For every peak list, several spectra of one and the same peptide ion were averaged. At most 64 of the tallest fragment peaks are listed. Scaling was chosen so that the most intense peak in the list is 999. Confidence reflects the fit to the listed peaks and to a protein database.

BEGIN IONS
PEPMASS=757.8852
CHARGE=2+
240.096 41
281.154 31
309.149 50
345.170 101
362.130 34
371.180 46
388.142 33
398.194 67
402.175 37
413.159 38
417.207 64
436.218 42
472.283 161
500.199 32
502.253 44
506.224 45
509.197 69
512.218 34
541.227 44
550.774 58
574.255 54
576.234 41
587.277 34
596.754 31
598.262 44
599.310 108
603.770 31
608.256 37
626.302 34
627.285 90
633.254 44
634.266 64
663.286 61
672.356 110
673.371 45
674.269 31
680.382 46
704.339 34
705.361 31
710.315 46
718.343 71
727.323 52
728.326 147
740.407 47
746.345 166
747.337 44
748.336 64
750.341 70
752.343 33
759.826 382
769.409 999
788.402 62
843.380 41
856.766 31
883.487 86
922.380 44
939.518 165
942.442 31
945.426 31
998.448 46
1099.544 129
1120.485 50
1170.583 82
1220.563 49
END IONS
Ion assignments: 472.28 = y4; 672.36 = y6 +AE; 769.41 = y7 +P; 939.52 = y9 +GL; 1099.54 = y10 +C(cam); 1170.58 = y11 +A; 345.17 = b4; 576.23 = b6 +AC(cam); 633.25 = b7 +G; 746.35 = b8 +L; 843.38 = b9 +P; 398.19 = b5-18; 728.33 = b8-18; 718.34 = a8; 402.18 = internal AC(cam)GL; 747.34 = b8 M+1
Candidate: ATTAAC(cam)GLPAEPTVR - 99%
Calculated mass: 1513.7559 Da
Intensity explained: 48%
Order not shown by the fragments: A1-A4, A10-E11, P12-R15

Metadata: Organism: Zea mays. The experiment used CID for fragmentation.